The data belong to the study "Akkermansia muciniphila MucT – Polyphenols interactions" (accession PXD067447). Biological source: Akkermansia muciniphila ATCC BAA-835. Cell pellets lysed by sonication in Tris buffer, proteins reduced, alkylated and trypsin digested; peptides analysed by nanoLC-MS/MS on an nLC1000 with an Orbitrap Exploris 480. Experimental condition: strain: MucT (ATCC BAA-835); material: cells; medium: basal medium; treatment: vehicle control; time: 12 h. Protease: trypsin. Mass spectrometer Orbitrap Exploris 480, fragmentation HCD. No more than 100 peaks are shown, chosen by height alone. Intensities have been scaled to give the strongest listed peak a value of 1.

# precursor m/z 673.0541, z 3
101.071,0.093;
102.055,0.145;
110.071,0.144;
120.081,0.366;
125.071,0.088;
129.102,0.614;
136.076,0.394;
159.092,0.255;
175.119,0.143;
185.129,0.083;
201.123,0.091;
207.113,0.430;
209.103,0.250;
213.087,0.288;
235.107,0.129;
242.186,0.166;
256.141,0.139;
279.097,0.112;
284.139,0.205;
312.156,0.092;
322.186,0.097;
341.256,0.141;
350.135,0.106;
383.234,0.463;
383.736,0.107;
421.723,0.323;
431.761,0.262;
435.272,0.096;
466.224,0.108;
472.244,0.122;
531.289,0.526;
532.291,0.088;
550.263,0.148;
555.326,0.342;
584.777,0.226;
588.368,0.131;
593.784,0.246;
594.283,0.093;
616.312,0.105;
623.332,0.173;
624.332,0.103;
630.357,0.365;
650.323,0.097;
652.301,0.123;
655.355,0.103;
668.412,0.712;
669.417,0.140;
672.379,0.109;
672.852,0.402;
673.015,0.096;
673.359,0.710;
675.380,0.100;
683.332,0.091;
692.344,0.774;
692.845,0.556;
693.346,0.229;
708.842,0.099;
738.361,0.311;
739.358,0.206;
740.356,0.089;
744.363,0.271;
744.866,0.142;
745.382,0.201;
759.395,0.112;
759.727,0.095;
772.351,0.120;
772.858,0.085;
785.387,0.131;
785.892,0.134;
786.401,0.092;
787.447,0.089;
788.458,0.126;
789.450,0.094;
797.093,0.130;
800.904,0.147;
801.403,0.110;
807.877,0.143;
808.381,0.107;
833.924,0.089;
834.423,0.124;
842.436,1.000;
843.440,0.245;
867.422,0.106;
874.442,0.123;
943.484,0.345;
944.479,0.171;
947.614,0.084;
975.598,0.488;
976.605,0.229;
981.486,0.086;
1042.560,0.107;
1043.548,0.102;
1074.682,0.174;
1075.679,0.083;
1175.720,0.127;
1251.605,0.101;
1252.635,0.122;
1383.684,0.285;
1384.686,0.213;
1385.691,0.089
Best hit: RLGIDLPPLVTPDVPGTTR
Estimated confidence: confident
Mass error: +1.8 ppm
Matched intensity: 33%
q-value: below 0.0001
Organism: Akkermansia muciniphila
Order not fixed by the main ion series: R1-D5, P15-T18
Interpreted peaks:
y_1 175.119
y_5 531.289
y_6 630.357
y_7 745.382
y_8 842.436
y_8(2+) 421.723
y_9 943.484
y_9(2+) 472.244
y_10 1042.560
y_13(2+) 675.380
b_5 555.326
b_6 668.412
b_7(2+) 383.234
b_8(2+) 431.761
b_9 975.598
b_11 1175.720
b_11(2+) 588.368
PDV internal 312.156
b_7(2+) 13C 383.736
y_5 13C 532.291
b_6 13C 669.417
y_8 13C 843.440
b_9 13C 976.605